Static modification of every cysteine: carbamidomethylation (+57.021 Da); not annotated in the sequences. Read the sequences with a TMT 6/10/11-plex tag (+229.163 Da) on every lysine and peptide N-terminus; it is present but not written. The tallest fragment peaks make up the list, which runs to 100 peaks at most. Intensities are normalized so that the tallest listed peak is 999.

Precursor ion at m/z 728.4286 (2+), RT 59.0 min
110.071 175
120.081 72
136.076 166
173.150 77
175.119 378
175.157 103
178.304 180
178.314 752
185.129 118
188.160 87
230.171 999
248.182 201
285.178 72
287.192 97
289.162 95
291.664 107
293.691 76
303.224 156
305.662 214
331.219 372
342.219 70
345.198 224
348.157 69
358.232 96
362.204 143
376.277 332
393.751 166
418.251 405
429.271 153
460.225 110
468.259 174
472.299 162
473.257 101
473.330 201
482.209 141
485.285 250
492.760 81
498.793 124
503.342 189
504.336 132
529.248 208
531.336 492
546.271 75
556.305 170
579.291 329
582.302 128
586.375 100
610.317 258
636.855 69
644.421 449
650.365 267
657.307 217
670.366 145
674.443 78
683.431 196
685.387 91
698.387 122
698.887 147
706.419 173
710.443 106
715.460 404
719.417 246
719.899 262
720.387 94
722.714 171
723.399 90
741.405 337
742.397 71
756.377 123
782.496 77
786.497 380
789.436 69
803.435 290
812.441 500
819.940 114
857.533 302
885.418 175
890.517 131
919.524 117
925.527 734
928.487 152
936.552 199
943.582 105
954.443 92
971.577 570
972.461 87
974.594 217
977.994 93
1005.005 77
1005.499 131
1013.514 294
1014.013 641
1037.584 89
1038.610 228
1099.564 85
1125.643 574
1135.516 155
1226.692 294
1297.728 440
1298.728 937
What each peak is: 175.119 is y1 +R, 289.162 is y3 +GG, 485.285 is y5 +PV, 670.366 is y7 +AN, 741.405 is y8 +A, 812.441 is y9 +A, 925.527 is y10 +L, 1038.610 is y11 +I, 1125.643 is y12 +S, 331.219 is b1 +T, 418.251 is b2 +S, 531.336 is b3 +I, 644.421 is b4 +L, 715.460 is b5 +A, 786.497 is b6 +A, 857.533 is b7 +A, 971.577 is b8 +N, 468.259 is y5-NH3, 582.302 is y6-NH3, 303.224 is a1, 503.342 is a3, 943.582 is a8, 230.171 is tag ion
Candidate peptides:
1. TSILAAANPVGGR, probability 99%
Molecular formula: C60[13C]4H111N18[15N]O19
Share of listed intensity explained: 38%
Bond coverage: 10 of 12
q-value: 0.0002
Measured neutral mass: 1454.843 Da

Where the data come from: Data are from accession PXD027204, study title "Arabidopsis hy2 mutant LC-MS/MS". The material is from Arabidopsis thaliana. Conditions of this sample: strain: Col-4; material: seedlings; genotype: wild type; medium: half-strength Murashige and Skoog, 1% sucrose, agar; fraction: 5. The digest was prepared with trypsin. Mass spectrometer: Orbitrap Fusion Lumos. Fragmentation method: HCD.